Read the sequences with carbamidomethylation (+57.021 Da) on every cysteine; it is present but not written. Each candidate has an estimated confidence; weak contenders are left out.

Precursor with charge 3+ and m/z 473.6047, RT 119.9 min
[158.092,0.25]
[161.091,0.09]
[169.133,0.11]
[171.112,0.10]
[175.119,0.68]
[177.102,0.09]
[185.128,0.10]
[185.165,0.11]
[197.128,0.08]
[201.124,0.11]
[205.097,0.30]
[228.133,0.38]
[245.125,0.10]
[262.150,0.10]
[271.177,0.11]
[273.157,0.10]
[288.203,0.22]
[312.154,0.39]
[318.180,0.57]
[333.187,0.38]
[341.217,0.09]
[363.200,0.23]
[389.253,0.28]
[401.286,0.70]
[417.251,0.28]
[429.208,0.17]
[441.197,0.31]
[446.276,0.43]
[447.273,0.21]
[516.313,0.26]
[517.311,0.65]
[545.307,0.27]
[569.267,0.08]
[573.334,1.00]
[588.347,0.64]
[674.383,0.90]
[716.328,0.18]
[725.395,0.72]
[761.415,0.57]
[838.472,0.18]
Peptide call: FGLVQLSTGDLLR
Reliability: firm
Error: -0.5 ppm; Explained intensity: 57%; Bonds covered: 11 of 12; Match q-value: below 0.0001; Protein match: Adenylate kinase (adk-2, Q5LSF6); Position in protein: 33-45; Order not shown by the fragments: F1-G2
Identified fragments: 175.119 (y1); 288.203 (y2); 401.286 (y3); 516.313 (y4); 573.334 (y5); 674.383 (y6); 761.415 (y7); 205.097 (b2); 318.180 (b3); 417.251 (b4); 545.307 (b5); 158.092 (y1-NH3); 271.177 (y2-NH3); 177.102 (a2); 389.253 (a4); 171.112 (int(GL)); 201.124 (int(LS)); 228.133 (int(VQ)); 341.217 (int(LVQ))
Likely also present: QFPVDEIAALASR, charge 3, m/z 472.92; its peaks: 262.150 (y2); 333.187 (y3); 517.311 (y5); 588.347 (y6); 716.328 (b6)

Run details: Species in the dataset: Alteromonas macleodii and Ruegeria pomeroyi DSS-3. Sample details: strain: DSS-3; material: cells; medium: acetate. The protein sample was treated with trypsin for digestion. Spectra from Orbitrap Fusion.